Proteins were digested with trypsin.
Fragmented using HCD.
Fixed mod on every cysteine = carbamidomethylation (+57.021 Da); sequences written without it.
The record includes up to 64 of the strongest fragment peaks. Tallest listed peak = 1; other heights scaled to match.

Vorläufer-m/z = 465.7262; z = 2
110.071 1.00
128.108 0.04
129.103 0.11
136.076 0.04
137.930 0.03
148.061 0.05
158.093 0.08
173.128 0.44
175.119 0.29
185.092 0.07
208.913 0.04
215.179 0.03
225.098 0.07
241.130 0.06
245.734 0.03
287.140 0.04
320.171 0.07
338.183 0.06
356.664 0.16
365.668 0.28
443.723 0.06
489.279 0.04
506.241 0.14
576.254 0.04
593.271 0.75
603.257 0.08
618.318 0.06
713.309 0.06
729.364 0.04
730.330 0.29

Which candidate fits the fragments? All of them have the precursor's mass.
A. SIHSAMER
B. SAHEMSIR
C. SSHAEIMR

Option A.

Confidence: high
Fragment ions: y1 at 175.119, y4 at 506.241, y5 at 593.271, y6 at 730.330, y6^2+ at 365.668, b3 at 338.183, y1-NH3 at 158.093, y6-NH3 at 713.309, y6-H2O^2+ at 356.664, b3-H2O at 320.171, a2 at 173.128, HS internal at 225.098, Imm-H at 110.071